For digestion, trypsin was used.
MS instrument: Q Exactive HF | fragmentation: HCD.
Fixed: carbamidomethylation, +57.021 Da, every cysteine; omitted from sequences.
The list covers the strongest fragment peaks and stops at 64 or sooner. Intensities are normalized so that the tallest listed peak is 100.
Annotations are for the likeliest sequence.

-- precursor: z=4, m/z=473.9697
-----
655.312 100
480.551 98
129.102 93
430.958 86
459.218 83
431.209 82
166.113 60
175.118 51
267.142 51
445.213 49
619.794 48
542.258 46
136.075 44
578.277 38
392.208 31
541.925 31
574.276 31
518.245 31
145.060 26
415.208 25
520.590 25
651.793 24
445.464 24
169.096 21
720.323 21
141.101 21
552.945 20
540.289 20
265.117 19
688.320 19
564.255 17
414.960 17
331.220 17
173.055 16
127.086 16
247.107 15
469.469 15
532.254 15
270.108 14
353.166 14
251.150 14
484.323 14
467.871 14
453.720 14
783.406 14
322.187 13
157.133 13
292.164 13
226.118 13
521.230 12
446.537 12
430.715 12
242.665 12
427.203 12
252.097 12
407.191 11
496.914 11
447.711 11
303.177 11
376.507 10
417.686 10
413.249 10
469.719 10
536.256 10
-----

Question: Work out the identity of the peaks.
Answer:
175.12 y1
331.22 y2
166.11 y2^2
267.14 y4^2
353.17 y6^2
417.69 y7^2
578.28 y10^2
651.79 y11^2
720.32 y12^2
480.55 y12^3
518.25 y13^3
541.93 y14^3
574.28 y15^3
430.96 y15^4
445.21 y16^4
173.06 b2
270.11 b3
619.79 y11-CH4SO^2
688.32 y12-CH4SO^2
252.10 b3-H2O
145.06 a2
469.47 p-H2O^4
226.12 internal-GPA
322.19 internal-AIH
431.21 y15^4 M+1
445.46 y16^4 M+1
469.72 p-H2O^4 M+1
542.26 y14^3 M+1

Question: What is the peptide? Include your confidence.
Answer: DGPAIHM(ox)AHLEGDSDRR (firm)